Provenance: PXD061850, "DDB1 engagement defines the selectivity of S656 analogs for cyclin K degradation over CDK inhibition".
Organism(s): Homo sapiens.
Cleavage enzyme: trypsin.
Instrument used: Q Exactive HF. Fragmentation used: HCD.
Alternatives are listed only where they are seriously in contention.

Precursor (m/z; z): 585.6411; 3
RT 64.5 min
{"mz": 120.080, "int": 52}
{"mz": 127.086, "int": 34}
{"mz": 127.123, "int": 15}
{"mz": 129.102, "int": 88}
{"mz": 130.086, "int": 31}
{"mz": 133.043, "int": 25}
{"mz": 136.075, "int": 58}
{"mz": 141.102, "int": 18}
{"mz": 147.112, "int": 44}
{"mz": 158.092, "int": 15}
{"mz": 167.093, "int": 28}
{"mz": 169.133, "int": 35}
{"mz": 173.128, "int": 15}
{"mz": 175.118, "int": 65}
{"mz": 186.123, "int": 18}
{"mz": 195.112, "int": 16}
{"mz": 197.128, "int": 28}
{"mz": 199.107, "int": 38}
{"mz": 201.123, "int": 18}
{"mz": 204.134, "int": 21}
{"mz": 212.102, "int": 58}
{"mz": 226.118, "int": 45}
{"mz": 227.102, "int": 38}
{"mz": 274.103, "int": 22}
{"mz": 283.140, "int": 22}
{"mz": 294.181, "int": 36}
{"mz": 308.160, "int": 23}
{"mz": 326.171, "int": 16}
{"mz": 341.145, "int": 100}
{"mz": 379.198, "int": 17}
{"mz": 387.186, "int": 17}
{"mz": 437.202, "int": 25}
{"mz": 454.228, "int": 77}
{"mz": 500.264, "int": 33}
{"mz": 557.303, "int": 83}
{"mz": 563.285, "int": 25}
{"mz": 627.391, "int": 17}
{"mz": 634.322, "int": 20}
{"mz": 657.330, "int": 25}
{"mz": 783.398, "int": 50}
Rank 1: (+26)-ANELPQPPVPEPANAGK, probability 0.90
Calculated mass: 1753.8999 Da | Backbone bonds with an ion: 8 of 16 | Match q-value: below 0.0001 | Protein's organism: Homo sapiens | Observed mass: 1753.901 Da | Order not shown by the fragments: A1-N2, P5-V9, P10-E11, P12-A13, N14-A15
Assignments:
147.112: y1
204.134: y2
195.112: y4^2+
557.303: y6
783.398: y8
212.102: b2
341.145: b3
454.228: b4
129.102: y1-H2O
130.086: y1-NH3
186.123: y2-H2O
437.202: b4-NH3
283.140: int PAN
294.181: int PPV
308.160: int VPE-H2O
326.171: int VPE